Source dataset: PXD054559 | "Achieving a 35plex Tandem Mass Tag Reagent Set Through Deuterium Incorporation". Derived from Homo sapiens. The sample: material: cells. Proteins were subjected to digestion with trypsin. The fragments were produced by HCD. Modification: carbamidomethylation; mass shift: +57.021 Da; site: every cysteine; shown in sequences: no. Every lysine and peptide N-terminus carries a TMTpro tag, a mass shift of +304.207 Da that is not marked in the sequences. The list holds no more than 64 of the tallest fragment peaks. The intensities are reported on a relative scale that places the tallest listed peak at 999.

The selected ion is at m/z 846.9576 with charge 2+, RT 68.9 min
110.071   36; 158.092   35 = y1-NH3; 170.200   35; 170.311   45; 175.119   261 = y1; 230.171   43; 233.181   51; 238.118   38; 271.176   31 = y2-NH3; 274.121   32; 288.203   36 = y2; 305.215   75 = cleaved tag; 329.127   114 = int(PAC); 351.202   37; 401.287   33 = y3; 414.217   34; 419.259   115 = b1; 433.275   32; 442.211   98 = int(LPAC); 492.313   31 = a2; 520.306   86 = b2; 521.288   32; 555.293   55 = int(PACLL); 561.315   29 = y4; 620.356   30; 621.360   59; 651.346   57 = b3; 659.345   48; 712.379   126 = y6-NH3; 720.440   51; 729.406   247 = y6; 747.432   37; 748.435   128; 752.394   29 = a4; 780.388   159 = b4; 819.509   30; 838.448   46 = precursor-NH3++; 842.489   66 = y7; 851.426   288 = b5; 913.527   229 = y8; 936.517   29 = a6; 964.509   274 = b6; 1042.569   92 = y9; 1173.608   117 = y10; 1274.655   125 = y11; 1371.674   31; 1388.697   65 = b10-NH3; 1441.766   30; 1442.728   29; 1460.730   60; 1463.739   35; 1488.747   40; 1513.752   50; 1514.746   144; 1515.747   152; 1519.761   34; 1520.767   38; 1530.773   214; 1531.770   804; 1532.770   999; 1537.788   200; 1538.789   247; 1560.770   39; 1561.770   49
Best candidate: NTMEALPACLLR (near certain, 99%)
Mass error: -1.0 ppm; Explained intensity: 42%; Bonds covered: 10 of 11; Taxon: Homo sapiens